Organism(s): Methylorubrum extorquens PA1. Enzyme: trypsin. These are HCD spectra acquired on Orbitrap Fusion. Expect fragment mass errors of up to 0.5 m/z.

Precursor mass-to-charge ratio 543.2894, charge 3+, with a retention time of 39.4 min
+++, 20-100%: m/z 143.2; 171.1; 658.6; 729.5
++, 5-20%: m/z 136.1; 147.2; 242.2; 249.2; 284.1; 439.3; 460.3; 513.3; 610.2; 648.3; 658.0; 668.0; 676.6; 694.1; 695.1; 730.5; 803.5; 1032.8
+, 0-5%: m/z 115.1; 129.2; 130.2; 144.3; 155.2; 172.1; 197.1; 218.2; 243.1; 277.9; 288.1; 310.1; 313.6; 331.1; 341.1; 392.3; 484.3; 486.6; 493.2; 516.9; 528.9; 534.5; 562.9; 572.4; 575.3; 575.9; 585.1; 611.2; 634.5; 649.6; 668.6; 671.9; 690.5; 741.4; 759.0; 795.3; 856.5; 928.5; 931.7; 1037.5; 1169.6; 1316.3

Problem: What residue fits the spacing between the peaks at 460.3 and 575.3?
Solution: A difference of 115.0 is observed; it matches aspartate (D), residue mass 115.0.

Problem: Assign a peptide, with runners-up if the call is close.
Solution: {"AVAAPGETKIDDELAK": "very high, 99%"}

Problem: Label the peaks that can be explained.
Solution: 129.2 (y1-H2O) | 130.2 (y1-NH3) | 143.2 (a2) | 147.2 (y1) | 171.1 (b2) | 218.2 (y2) | 242.2 (b3) | 392.3 (b5-H2O) | 439.3 (a6 or y12^3) | 460.3 (y4) | 516.9 (y9^2) | 575.3 (y5) | 585.1 (b12^2) | 610.2 (y11^2) | 658.6 (y12^2) | 690.5 (y6) | 694.1 (y13^2) | 729.5 (y14^2) | 741.4 (b15^2) | 803.5 (y7) | 931.7 (y8) | 1032.8 (y9)

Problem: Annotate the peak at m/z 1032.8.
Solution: The ion y9 gives the peak at m/z 1032.8; it corresponds to the last 9 residues (TKIDDELAK), charge 1+.

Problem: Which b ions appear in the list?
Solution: b2, b3, b12 and b15.

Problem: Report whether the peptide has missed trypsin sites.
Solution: 1, located after K9.

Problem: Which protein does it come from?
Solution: Trigger factor (tig, A9W5F4), residues 251 to 266.